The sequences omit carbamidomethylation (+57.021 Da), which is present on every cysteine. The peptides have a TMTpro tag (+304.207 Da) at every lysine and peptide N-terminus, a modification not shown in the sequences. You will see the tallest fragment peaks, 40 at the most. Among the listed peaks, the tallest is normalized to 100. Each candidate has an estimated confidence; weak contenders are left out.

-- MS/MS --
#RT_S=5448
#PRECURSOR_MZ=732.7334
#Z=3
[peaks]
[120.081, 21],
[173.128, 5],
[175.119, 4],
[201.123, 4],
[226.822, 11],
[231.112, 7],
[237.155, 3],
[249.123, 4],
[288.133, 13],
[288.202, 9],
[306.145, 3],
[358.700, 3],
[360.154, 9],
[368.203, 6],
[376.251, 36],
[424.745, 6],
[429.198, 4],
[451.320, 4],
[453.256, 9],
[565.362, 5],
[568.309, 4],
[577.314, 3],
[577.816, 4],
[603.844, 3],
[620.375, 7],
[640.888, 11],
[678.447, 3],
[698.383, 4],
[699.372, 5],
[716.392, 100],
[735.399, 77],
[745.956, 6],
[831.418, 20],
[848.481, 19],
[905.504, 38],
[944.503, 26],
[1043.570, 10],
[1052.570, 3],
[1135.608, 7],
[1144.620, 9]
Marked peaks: {"175.119": "y1", "288.202": "y2", "716.392": "y6", "358.700": "y6 2+", "831.418": "y7", "944.503": "y8", "1043.570": "y9", "1144.620": "y10", "376.251": "b1", "620.375": "b3", "735.399": "b4", "848.481": "b5", "905.504": "b6", "1052.570": "b7", "698.383": "y6-H2O", "699.372": "y6-NH3", "1135.608": "b8-H2O", "173.128": "internal-TV-CO", "201.123": "internal-TV", "231.112": "internal-FT-H2O", "249.123": "internal-FT", "288.133": "internal-GFT-H2O", "306.145": "internal-GFT", "360.154": "internal-PFD", "429.198": "internal-PTTE", "120.081": "Imm-F"}
Best hit: APFDLGFTVIDPTTELR, 99%
PTMs: only the fixed ones | Elemental formula: C95[13C]7H159N21[15N]2O30 | Calculated mass: 2195.1799 Da | Precursor mass error: -0.7 ppm | Cleavages seen: 12 of 16 | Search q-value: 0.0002 | From protein: Probable periplasmic serine endoprotease DegP-like (algY, Q6MJH7) | Protein positions: 385-401 | Protein's organism: Bdellovibrio bacteriovorus | Order not fixed by the main ion series: P2-F3, P12-E15

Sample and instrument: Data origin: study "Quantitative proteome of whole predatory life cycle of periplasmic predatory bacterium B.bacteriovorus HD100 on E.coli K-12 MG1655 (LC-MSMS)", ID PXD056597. Sample species: Bdellovibrio bacteriovorus HD100. Experimental condition: strain: HD100 and K-12 MG1655; material: cell pellet; genotype: wild type; medium: Ca/HEPES buffer. Digestion protease: trypsin. The mass spectrometer used for acquisition was Orbitrap Fusion Lumos.